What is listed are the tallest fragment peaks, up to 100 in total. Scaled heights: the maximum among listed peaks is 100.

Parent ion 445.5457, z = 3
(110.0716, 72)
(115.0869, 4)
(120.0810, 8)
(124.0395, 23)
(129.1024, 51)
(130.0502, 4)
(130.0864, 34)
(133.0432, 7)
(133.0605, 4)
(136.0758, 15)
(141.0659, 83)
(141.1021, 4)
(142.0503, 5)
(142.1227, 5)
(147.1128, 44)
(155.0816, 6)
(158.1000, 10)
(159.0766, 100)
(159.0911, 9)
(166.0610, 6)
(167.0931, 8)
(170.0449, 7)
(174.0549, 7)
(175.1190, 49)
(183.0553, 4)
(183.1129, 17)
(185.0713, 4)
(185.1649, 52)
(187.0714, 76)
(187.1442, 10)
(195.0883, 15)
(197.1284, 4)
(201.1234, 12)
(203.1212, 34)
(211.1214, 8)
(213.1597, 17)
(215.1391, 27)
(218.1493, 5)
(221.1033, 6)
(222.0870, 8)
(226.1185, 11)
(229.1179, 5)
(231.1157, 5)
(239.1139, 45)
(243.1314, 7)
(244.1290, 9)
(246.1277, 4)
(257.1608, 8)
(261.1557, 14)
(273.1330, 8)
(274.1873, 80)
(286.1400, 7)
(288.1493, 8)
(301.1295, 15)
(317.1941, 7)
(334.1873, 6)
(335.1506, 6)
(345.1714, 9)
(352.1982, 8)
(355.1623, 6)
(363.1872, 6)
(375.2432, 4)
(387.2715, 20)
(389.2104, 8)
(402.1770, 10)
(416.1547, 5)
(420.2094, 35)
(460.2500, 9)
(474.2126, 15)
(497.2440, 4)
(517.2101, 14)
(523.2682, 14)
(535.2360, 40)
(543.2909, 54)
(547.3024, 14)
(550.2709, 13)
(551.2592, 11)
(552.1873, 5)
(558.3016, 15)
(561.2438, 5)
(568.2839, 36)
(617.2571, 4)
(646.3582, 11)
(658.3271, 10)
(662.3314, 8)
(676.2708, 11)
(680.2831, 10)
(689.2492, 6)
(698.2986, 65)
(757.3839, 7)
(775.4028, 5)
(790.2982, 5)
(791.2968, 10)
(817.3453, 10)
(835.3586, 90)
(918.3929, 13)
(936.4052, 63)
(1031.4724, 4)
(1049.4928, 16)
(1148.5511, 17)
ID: GEVITHYN[Deamidated]GTDK
How sure: very strong, 99%
Mods: deamidation on N8
Molecular formula: C57H87N15O22
Monoisotopic mass: 1333.6150 Da
Precursor mass error: +0.2 ppm
Intensity explained: 55%
Bonds covered: 9 of 11
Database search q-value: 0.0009
Neutral mass: 1333.615 Da
Order taken from the database: G1-E2, T10-D11
Ion assignments: 147.1128: y1, 363.1872: y3, 420.2094: y4, 535.2360: y5, 698.2986: y6, 835.3586: y7, 936.4052: y8, 1049.4928: y9, 1148.5511: y10, 187.0714: b2, 286.1400: b3, 129.1024: y1-H2O, 130.0864: y1-NH3, 244.1290: y2-H2O, 680.2831: y6-H2O, 817.3453: y7-H2O, 918.3929: y8-H2O, 1031.4724: y9-H2O, 159.0766: a2, 185.1649: internal-VI-CO, 187.1442: internal-IT-CO, 197.1284: internal-IT-H2O, 201.1234: internal-EV-CO, 213.1597: internal-VI, 215.1391: internal-IT, 221.1033: internal-TH-H2O, 229.1179: internal-EV, 239.1139: internal-TH, 273.1330: internal-HY-CO, 301.1295: internal-HY, 334.1873: internal-ITH-H2O, 352.1982: internal-ITH, 402.1770: internal-THY, 416.1547: internal-HYN[Deamidated], 110.0716: immonium H, 136.0758: immonium Y

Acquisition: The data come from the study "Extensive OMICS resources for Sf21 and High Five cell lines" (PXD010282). Species listed for the study: Spodoptera frugiperda and Trichoplusia ni. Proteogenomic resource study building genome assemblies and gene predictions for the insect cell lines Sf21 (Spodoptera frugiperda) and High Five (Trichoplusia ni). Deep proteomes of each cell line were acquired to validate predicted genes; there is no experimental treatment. Sample conditions: strain: Sf21; material: cells; extract: tryptic peptides, high pH reversed-phase prefractionated; method: MaxQuant Andromeda peak list, HCD FTMS. Proteolysis was carried out with trypsin. Processing: isotope clusters collapsed and converted to charge 1; other peaks left as measured.